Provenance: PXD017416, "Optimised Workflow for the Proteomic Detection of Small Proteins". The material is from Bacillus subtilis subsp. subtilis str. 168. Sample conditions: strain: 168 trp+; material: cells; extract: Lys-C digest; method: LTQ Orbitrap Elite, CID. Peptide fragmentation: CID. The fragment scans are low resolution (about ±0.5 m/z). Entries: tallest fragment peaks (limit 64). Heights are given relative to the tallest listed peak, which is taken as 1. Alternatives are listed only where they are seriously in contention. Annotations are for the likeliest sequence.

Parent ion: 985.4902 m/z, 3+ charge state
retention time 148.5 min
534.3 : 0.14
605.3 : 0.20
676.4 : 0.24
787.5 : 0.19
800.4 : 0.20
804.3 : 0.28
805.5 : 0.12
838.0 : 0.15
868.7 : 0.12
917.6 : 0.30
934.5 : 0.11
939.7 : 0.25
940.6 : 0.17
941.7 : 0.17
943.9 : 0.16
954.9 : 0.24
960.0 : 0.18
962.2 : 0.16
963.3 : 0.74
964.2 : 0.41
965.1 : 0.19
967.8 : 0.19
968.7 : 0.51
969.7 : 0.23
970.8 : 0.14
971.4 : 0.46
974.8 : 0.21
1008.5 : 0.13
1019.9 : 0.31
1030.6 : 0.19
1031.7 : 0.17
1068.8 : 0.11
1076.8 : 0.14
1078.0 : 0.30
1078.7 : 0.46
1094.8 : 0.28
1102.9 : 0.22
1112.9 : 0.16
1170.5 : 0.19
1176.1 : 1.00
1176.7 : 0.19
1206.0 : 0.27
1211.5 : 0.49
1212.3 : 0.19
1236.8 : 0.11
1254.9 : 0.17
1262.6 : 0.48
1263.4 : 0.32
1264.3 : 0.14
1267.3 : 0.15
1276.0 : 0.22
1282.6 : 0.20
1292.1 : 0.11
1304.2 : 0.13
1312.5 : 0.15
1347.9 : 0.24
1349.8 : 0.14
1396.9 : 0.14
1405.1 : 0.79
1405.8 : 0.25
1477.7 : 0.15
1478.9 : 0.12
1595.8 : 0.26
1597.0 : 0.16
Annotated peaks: no assignments
Putative peptide: unassigned
Observed mass: 2953.449 Da